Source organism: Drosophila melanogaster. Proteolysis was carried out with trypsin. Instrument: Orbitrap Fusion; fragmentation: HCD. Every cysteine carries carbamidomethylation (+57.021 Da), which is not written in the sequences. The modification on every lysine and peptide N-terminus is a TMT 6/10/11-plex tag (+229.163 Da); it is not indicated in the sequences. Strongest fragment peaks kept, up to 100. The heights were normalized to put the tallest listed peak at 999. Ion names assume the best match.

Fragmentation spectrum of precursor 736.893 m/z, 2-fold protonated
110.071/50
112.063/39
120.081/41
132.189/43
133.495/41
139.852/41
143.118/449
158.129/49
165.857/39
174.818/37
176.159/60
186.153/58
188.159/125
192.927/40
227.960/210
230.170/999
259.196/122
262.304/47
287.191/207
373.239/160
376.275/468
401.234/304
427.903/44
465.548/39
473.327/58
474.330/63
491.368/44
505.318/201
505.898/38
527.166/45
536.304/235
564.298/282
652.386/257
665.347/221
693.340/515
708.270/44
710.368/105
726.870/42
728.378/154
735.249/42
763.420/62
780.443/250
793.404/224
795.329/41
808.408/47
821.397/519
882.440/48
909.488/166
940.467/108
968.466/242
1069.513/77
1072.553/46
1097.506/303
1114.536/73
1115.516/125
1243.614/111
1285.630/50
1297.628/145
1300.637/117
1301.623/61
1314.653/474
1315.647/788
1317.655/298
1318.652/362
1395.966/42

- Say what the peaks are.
  y1 +K 376.275
y2 +E 505.318
y3 +F 652.386
y4 +Q 780.443
y5 +E 909.488
y6 +Y 1072.553
b1 +G 287.191
b2 +N 401.234
b3 +Y 564.298
b4 +E 693.340
b5 +Q 821.397
b6 +F 968.466
b7 +E 1097.506
y4-NH3 763.420
a1 259.196
a2 373.239
a3 536.304
a4 665.347
a5 793.404
a6 940.467
a7 1069.513
parent-NH3^2+ 728.378
immonium F 120.081
intact tag 230.170

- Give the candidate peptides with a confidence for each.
  GNYEQFEK
Reliability: 0.99
Alternative assignments: -

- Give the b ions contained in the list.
  b1, b2, b3, b4, b5, b6 and b7.

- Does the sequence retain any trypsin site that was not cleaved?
  None.